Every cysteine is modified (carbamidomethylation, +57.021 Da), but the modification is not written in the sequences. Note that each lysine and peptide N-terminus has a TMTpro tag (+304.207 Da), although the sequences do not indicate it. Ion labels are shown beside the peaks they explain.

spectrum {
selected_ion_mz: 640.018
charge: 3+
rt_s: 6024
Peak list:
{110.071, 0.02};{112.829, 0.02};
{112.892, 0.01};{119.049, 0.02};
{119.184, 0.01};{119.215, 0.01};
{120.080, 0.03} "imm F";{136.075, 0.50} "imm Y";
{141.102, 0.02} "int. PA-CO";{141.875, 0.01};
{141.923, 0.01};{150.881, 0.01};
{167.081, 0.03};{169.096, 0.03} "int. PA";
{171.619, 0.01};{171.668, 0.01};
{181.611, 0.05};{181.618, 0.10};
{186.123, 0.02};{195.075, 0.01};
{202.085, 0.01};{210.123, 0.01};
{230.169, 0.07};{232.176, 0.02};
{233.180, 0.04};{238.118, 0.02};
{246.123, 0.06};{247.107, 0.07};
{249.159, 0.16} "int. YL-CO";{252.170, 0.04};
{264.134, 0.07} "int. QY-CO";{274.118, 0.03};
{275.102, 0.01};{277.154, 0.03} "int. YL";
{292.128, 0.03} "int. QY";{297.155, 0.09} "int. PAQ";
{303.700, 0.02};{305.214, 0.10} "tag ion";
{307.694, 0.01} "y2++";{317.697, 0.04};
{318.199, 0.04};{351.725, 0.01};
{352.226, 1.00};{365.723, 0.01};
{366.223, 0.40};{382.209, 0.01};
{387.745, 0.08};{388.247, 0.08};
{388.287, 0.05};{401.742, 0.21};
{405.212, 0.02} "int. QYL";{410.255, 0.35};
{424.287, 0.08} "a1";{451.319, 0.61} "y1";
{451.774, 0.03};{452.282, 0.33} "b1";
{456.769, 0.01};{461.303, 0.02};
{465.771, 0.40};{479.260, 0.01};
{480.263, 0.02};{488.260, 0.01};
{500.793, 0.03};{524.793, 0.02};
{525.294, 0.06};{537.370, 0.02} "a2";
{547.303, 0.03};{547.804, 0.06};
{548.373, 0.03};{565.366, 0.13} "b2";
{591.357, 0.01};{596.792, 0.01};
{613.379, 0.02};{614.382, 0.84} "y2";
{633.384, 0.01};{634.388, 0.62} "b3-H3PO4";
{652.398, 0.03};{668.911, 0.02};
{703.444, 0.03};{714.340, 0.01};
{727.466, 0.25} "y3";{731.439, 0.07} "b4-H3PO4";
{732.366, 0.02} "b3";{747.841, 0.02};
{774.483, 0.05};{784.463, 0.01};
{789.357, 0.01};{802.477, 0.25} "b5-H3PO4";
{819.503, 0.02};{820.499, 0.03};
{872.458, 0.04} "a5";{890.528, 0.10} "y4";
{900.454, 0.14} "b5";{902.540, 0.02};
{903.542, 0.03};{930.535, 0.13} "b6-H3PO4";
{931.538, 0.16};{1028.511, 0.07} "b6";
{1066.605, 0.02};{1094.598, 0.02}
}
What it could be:
- FLS[Phospho]PAQYLYK (prob. 99%)
Molecular formula: C77[13C]14H139N14[15N]4O24P
Theoretical neutral mass: 1917.0298 Da
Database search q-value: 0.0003
Precursor neutral mass: 1917.032 Da
Residues the ladder does not order: P4-A5

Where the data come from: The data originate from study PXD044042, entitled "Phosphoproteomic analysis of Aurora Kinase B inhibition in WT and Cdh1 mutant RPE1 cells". The sample was obtained from Homo sapiens. The sample: strain: RPE1; material: cells; tmt mix: wild type and Cdh1 mutant, barasertib and untreated. Proteins were cut into peptides with trypsin. For these measurements the instrument was Orbitrap Eclipse and fragmentation was done by HCD.